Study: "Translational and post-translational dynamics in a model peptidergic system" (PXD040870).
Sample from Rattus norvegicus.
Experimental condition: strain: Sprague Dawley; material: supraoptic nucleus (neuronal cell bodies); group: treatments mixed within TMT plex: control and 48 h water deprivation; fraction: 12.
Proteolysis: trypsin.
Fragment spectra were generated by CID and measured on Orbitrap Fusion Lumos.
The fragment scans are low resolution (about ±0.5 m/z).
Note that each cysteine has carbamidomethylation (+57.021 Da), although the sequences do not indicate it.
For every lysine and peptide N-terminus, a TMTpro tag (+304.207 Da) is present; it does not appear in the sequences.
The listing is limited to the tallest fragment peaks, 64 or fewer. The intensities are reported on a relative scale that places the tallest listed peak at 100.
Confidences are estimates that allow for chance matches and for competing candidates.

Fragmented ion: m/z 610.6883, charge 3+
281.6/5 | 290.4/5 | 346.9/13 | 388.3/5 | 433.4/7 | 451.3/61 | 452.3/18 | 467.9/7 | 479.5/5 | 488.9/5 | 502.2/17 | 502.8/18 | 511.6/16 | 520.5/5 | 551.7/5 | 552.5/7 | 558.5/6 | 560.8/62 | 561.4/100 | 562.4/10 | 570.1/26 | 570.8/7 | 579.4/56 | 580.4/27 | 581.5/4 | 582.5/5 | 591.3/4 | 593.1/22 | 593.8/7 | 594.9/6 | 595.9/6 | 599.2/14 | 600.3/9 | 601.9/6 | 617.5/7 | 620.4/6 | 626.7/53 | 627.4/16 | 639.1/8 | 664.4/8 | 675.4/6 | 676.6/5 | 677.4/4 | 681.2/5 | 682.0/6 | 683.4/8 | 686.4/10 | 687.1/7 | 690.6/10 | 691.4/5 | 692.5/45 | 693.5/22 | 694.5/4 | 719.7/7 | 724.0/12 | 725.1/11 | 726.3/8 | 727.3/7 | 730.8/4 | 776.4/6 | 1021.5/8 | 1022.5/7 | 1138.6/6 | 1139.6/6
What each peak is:
y3++ 346.9
y1 451.3
y1 isotope 452.3
b8-H2O++ 511.6
b8++ 520.5
b9-H2O++ 560.8
y2-H2O 561.4
y2-H2O isotope 562.4
b9++ 570.1
y2 579.4
y2 isotope 580.4
b3 620.4
b10++ 626.7
y3-NH3 675.4
b11++ 690.6
y3 692.5
y3 isotope 693.5
b8-H2O 1021.5
b9 1138.6
Peptide call: SLDTGSSSVLQK
Confidence: 0.90
Alternatives: none
PTMs: only the fixed ones
Mass error: +2.1 ppm
Share of listed intensity explained: 61%
Bond coverage: 5 of 11
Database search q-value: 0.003
Residues whose order the peaks leave open: S1-D3, T4-S8